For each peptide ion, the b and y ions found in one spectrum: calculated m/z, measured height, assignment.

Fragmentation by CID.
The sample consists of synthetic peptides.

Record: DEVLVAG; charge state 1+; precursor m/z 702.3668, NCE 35
245.077 = 20 = b2
344.145 = 80 = b3
359.229 = 20 = y4
457.229 = 220 = b4
458.297 = 20 = y5
556.298 = 880 = b5
627.335 = 1000 = b6

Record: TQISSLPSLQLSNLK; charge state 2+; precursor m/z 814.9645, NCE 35
230.114 = 10 = b2
343.198 = 40 = b3
374.240 = 10 = y3
430.230 = 20 = b4
461.272 = 40 = y4
517.262 = 30 = b5
574.356 = 50 = y5
630.346 = 190 = b6
700.411 = 100 = y13²⁺
702.414 = 40 = y6
902.531 = 20 = y8
927.515 = 20 = b9
999.583 = 1000 = y9
1055.573 = 20 = b10
1112.667 = 100 = y10
1168.657 = 30 = b11
1199.699 = 70 = y11
1255.689 = 20 = b12
1286.731 = 160 = y12
1369.732 = 10 = b13
1399.816 = 90 = y13
1482.816 = 20 = b14

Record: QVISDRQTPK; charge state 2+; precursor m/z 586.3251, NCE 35
228.134 = 172 = b2
244.166 = 483 = y2
315.190 = 86 = y5²⁺
341.218 = 138 = b3
345.213 = 69 = y3
372.704 = 34 = y6²⁺
414.222 = 52 = b7²⁺
416.220 = 86 = y7²⁺
428.250 = 34 = b4
473.272 = 517 = y4
513.272 = 259 = b9²⁺
522.296 = 310 = y9²⁺
543.277 = 431 = b5
629.373 = 1000 = y5
699.378 = 86 = b6
744.400 = 103 = y6
827.437 = 86 = b7
831.432 = 396 = y7
928.485 = 655 = b8
944.516 = 535 = y8
1025.537 = 69 = b9
1043.584 = 86 = y9